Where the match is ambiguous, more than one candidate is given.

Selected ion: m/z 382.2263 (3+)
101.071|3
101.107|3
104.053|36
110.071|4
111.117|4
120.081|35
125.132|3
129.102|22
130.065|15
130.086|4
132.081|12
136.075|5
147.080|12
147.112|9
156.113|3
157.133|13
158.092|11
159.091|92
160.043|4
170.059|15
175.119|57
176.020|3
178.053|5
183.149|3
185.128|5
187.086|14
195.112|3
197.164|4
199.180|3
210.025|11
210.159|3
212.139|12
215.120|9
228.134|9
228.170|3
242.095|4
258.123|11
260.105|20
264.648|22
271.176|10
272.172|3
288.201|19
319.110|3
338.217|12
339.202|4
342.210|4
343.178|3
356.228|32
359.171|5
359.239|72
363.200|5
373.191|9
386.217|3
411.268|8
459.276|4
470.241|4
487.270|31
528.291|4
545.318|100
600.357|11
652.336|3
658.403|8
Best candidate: KVQMLWALR
Est. probability: 0.99
Modifications: none
Elemental formula: C53H89N15O11S
Calculated mass: 1143.6587 Da
Error: -1.4 ppm
Intensity explained: 72%
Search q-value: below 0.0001
Protein match: D-2-hydroxyglutarate dehydrogenase, mitochondrial (D2hgdh, Q8CIM3)
Residues: 392-400
Peak assignments:
ion	m/z
y1	175.119
y2	288.201
y3	359.239
y4	545.318
y5	658.403
b2	228.170
b3	356.228
b4	487.270
b5	600.357
y1-NH3	158.092
y2-NH3	271.176
y3-NH3	342.210
y4-NH3	528.291
y4-NH3++	264.648
b2-H2O	210.159
b3-H2O	338.217
b3-NH3	339.202
b4-NH3	470.241
a1	101.107
a4	459.276
internal-AL-CO	157.133
internal-AL	185.128
internal-VQ	228.134
internal-WA	258.123
internal-QM	260.105
internal-VQM	359.171
internal-QML	373.191
Imm-Q	101.071
Imm-M	104.053
Imm-W	159.091

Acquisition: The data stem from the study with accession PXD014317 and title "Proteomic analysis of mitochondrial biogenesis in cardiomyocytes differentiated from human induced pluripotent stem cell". The study's record names Homo sapiens and Mus musculus. Conditions of this sample: material: heart; time: adult (90 days); extract: mitochondria-enriched protein extract. Protease: trypsin. Analysis was carried out on Q Exactive.